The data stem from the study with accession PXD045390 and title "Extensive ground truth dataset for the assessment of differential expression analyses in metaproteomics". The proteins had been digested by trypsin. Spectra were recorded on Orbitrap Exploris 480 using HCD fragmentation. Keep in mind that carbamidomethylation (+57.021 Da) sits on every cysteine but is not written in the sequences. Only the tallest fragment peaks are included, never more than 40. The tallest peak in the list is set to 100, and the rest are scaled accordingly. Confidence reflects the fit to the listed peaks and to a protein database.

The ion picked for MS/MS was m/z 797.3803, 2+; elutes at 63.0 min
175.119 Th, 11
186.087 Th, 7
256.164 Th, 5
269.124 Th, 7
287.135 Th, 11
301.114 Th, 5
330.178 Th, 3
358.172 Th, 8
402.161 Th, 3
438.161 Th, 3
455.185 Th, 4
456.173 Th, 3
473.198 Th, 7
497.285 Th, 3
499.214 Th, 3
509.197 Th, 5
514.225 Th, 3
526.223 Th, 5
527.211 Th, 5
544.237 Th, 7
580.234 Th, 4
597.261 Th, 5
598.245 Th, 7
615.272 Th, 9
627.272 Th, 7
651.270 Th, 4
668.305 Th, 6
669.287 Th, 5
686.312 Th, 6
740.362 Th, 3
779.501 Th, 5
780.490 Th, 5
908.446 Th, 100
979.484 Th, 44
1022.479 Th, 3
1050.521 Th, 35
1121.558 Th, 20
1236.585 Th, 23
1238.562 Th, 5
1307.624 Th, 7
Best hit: ATNADAAAPALSSYDR (99%)
Mods: none
Molecular formula: C66H104N20O26
Intensity explained: 89%
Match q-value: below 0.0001
Neutral mass: 1592.746 Da
Stretches of unproven order: A1-N3, P9-A10, S12-D15
Marked peaks:
mz,ion
175.119,y1
186.087,internal-NA
269.124,b3-H2O
287.135,b3
301.114,internal-NAD
330.178,a4
358.172,b4
402.161,internal-TNAD
455.185,b5-H2O
456.173,b5-NH3
473.198,b5
526.223,b6-H2O
527.211,b6-NH3
544.237,b6
597.261,b7-H2O
598.245,b7-NH3
615.272,b7
627.272,y5
668.305,b8-H2O
669.287,b8-NH3
686.312,b8
740.362,y6
908.446,y8
979.484,y9
1050.521,y10
1121.558,y11
1236.585,y12
1307.624,y13